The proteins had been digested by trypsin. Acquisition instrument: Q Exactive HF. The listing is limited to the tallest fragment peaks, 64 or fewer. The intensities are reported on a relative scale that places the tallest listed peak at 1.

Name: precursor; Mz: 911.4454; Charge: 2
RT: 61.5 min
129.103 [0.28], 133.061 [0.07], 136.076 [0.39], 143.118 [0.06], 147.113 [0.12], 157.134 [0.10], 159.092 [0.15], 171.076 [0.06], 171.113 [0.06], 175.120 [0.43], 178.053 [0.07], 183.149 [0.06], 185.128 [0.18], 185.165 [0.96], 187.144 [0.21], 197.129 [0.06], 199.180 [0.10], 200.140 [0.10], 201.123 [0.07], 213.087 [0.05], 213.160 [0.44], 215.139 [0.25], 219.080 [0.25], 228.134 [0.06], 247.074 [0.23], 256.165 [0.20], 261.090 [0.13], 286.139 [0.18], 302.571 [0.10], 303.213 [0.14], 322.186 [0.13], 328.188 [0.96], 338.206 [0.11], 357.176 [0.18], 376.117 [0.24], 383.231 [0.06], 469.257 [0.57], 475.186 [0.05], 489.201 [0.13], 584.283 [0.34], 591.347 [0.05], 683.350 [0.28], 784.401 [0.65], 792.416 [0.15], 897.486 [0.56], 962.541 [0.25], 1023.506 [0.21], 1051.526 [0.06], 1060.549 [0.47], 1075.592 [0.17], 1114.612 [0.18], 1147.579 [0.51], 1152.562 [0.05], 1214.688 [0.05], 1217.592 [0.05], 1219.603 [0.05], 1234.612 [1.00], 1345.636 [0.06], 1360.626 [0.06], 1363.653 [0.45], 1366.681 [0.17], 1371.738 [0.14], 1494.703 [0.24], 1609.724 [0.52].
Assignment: LVDMESSYLTVDFFR (0.90)
PTMs: none; Calculated monoisotopic mass: 1820.8655 Da; Matched intensity: 71%; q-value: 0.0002; Precursor neutral mass: 1820.876 Da; Order not shown by the fragments: L1-V2
Annotated peaks: [(136.076, "Y immonium"), (175.120, "y1"), (185.165, "a2"), (187.144, "LT-CO internal"), (197.129, "LT-H2O internal"), (201.123, "TV internal"), (213.160, "b2"), (215.139, "LT internal"), (219.080, "DM-CO internal"), (247.074, "DM internal"), (261.090, "ME internal"), (322.186, "y2"), (328.188, "b3"), (376.117, "DME internal"), (469.257, "y3"), (475.186, "VDME internal"), (584.283, "y4"), (683.350, "y5"), (784.401, "y6"), (897.486, "y7"), (1060.549, "y8"), (1147.579, "y9"), (1217.592, "y10-NH3"), (1234.612, "y10"), (1345.636, "y11-H2O"), (1363.653, "y11"), (1494.703, "y12"), (1609.724, "y13")]